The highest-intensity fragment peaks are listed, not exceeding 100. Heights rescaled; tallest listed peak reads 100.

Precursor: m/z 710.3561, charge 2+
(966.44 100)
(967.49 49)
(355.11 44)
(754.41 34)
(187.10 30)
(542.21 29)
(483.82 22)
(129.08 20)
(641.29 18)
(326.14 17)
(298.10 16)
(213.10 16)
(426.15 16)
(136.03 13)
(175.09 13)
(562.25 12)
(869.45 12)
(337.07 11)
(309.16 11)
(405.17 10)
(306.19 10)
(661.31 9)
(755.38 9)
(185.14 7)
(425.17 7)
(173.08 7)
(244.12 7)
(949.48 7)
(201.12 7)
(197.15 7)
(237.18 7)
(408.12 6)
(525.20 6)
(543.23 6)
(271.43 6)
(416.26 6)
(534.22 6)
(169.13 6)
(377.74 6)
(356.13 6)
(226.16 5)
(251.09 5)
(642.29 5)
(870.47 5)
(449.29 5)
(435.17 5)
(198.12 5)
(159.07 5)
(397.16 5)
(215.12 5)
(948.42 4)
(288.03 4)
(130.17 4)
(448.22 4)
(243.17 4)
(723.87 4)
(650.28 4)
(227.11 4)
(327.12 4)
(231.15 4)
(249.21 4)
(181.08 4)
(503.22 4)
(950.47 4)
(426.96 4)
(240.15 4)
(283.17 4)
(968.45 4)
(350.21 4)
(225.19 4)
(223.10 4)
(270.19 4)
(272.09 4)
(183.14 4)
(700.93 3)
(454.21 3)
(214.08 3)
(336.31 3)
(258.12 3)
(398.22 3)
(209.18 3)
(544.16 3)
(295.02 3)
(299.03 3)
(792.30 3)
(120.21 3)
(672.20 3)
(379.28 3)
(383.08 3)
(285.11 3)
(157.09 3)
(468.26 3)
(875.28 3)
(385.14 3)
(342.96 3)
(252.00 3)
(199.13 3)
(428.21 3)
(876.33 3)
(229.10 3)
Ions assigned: 175.09 is y1 +R; 306.19 is y2 +M; 405.17 is y3 +V; 542.21 is y4 +H; 641.29 is y5 +V; 754.41 is y6 +L; 869.45 is y7 +D; 966.44 is y8 +P; 483.82 is y8++; 562.25 is y10++ +GV; 169.13 is b2 +[Ammonia-loss]-QG; 298.10 is b3 +E; 355.11 is b4 +G; 454.21 is b5 +V; 157.09 is y1-H2O; 525.20 is y4-NH3; 949.48 is y8-NH3; 337.07 is b4-H2O; 534.22 is b6-NH3; 426.15 is a5; 356.13 is b4 M+1; 543.23 is y4 M+1; 642.29 is y5 M+1; 755.38 is y6 M+1; 870.47 is y7 M+1; 950.47 is y8-NH3 M+1; 967.49 is y8 M+1
Peptide matches: {"[Ammonia-loss]-QGEGVPDLVHVMR": "99%"}
Modifications: ammonia loss on the N-terminus
Error: +0.0 ppm
Explained intensity: 54%
Bond coverage: 11 of 12
Protein match: Protein phosphatase 1A (Ppm1a, P20650)
Location: 323-335
Species: Rattus norvegicus

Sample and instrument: Organism: Rattus norvegicus. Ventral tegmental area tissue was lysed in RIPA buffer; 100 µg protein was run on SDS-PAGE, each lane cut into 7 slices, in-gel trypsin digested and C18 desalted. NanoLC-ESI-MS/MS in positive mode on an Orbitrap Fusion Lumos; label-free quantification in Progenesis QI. The sample: strain: Sprague Dawley; material: ventral tegmental area tissue; extract: RIPA lysate, SDS-PAGE in-gel trypsin digest. Analysis was carried out on Orbitrap Fusion Lumos. MS2 resolution: low (0.5 m/z tolerance).